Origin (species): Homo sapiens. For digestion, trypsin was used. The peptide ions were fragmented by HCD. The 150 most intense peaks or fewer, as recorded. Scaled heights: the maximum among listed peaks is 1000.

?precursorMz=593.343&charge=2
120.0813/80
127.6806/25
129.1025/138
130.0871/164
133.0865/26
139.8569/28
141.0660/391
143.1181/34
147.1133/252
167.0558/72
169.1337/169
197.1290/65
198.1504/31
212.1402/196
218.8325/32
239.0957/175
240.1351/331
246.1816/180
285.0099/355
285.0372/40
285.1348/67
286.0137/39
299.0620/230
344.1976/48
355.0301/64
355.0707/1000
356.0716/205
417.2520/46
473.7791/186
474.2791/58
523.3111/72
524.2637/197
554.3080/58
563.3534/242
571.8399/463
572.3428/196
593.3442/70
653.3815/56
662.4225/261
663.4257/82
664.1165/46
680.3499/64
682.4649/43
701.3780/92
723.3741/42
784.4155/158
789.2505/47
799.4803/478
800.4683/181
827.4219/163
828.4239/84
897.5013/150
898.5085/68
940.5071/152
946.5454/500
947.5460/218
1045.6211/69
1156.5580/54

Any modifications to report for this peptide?
Yes, it carries carbamylation on the N-terminus.

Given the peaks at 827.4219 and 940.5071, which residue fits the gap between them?
Gap of 113.0852 observed, consistent with residue mass 113.0841 for leucine or isoleucine (L/I).

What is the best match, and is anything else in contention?
(carb)-PVFHVGFLVK (very strong, 99%)

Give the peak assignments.
147.11: y1
246.18: y2
563.35: y5
662.42: y6
799.48: y7
946.55: y8
473.78: y8^2
1045.62: y9
523.31: y9^2
141.07: b1
240.14: b2
524.26: b4
680.35: b6
827.42: b7
940.51: b8
129.10: y1-H2O
130.09: y1-NH3
212.14: a2
593.34: parent^2
285.13: int FH
417.25: int VGFL
120.08: imm F
474.28: y8^2 M+1
663.43: y6 M+1
828.42: b7 M+1
947.55: y8 M+1

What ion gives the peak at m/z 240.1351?
The identity of the m/z 240.1351 peak is b2: the first 2 residues (PV), charge 1+.

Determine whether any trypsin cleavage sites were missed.
Missed sites: 0.

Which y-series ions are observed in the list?
y1, y2, y5, y6, y7, y8 and y9.

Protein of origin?
DNA-directed RNA polymerase II subunit RPB1 (POLR2A, P24928), residues 93 to 102.